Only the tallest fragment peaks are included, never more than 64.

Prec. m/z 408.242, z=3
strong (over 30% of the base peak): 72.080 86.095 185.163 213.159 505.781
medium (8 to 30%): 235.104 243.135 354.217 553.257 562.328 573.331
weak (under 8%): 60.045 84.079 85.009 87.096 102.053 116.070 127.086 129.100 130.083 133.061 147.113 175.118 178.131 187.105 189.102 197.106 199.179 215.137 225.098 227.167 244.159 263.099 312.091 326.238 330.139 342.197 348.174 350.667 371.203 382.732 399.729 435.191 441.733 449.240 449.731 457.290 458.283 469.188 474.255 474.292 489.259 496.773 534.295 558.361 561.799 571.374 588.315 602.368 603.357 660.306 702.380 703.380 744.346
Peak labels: {"60.045": "imm(S)", "72.080": "imm(V)", "84.079": "imm(K-NH3)", "86.095": "imm(L/I)", "147.113": "y1", "185.163": "a2", "213.159": "b2", "225.098": "SH internal", "326.238": "b3", "354.217": "y6²⁺", "449.240": "y8²⁺", "457.290": "y4", "496.773": "y9-H2O²⁺", "505.781": "y9²⁺", "562.328": "y10²⁺"}
Suggested sequence: VILCSHLGRPK
How sure: 0.98
Mods: none | Theoretical neutral mass: 1221.7016 Da | Cleavages seen: 6 of 10 | Order not shown by the fragments: C4-S5, H6-L7, G8-P10

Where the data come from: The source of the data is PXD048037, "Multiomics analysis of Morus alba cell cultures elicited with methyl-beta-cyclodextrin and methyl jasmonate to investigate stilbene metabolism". Organism: Morus alba. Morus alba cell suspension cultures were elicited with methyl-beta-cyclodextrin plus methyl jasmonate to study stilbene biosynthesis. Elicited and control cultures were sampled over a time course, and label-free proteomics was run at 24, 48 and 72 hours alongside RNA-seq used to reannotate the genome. Experimental condition: material: suspension culture cells; extract: total protein, phenol extraction, tryptic digest. For digestion, trypsin was used. Instrument: 6550 iFunnel Q-TOF LC/MS (fragmentation by CID).